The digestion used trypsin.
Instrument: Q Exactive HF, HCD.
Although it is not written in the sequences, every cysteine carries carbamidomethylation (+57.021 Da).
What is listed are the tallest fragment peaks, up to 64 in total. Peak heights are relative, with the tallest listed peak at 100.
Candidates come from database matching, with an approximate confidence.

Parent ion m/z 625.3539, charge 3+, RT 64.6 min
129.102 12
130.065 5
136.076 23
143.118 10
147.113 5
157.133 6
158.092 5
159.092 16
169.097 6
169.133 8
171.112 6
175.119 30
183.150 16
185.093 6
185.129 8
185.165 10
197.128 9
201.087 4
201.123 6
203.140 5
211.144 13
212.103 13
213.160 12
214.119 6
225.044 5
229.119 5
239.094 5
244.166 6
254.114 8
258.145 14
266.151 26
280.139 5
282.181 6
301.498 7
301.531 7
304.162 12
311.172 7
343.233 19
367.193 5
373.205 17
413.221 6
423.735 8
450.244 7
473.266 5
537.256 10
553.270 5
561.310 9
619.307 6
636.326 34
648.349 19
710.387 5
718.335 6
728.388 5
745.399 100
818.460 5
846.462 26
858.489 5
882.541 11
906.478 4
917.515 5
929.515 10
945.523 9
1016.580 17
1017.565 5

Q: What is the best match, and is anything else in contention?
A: WAAHAVPLVALPSSLWR 99%

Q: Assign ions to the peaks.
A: 175.119: y1 | 561.310: y4 | 648.349: y5 | 745.399: y6 | 373.205: y6²⁺ | 858.489: y7 | 929.515: y8 | 537.256: b5 | 636.326: b6 | 367.193: b7²⁺ | 846.462: b8 | 423.735: b8²⁺ | 945.523: b9 | 473.266: b9²⁺ | 1016.580: b10 | 158.092: y1-NH3 | 143.118: int AV-CO | 157.133: int AL-CO | 169.133: int VP-CO | 171.112: int AV | 183.150: int PL-CO | 185.093: int PS | 185.129: int AL | 185.165: int LV-CO | 197.128: int VP | 201.123: int SL | 211.144: int PL | 213.160: int LV | 280.139: int AAH | 282.181: int ALP | 159.092: imm(W)

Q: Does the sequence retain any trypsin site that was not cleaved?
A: No.

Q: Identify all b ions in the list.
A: b5, b6, b7, b8, b9 and b10.

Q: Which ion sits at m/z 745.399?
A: Peak at m/z 745.399, assigned y6: the last 6 residues (PSSLWR), charge 1+.